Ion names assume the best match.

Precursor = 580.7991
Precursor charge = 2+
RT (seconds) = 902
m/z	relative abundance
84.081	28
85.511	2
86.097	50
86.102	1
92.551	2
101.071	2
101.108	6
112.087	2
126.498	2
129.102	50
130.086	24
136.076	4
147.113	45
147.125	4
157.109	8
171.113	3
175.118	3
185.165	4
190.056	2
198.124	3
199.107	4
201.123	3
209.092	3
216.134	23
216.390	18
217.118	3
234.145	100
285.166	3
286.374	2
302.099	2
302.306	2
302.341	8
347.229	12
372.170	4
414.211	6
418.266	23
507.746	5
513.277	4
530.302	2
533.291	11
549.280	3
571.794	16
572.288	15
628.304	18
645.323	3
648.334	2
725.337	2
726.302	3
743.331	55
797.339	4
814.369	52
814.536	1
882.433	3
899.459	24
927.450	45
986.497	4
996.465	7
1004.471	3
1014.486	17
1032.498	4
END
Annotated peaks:
147.11 y1 +K
234.15 y2 +S
347.23 y3 +L
418.27 y4 +A
533.29 y5 +D
285.17 b2 +RQ
414.21 b3 +E
513.28 b4 +V
628.30 b5 +D
743.33 b6 +D
372.17 b6++
814.37 b7 +A
927.45 b8 +L
1014.49 b9 +S
507.75 b9++
129.10 y1-H2O
130.09 y1-NH3
216.13 y2-H2O
217.12 y2-NH3
726.30 b6-NH3
797.34 b7-NH3
996.47 b9-H2O
899.46 a8
571.79 p-H2O++
572.29 p-NH3++
201.12 internal LS
302.10 internal DDA
84.08 imm. K-NH3
86.10 imm. L/I
101.07 imm. Q
101.11 imm. K
112.09 imm. R-NH3
Peptide candidates:
1. RQEVDDALSK: almost certain, 99%
Mods: none; Monoisotopic mass: 1159.5833 Da; Mass error: +0.3 ppm; Share of listed intensity explained: 87%; Cleavages seen: 8 of 9; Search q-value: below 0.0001

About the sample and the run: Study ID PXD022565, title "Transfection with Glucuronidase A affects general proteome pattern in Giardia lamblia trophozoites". The sample was obtained from Giardia duodenalis assemblage B. Sample conditions: strain: WBC6; material: trophozoites; genotype: wild type (untransfected); medium: modified TYI-S-33. The enzyme used for digestion was trypsin. Acquisition details: instrument Q Exactive HF, fragmentation HCD.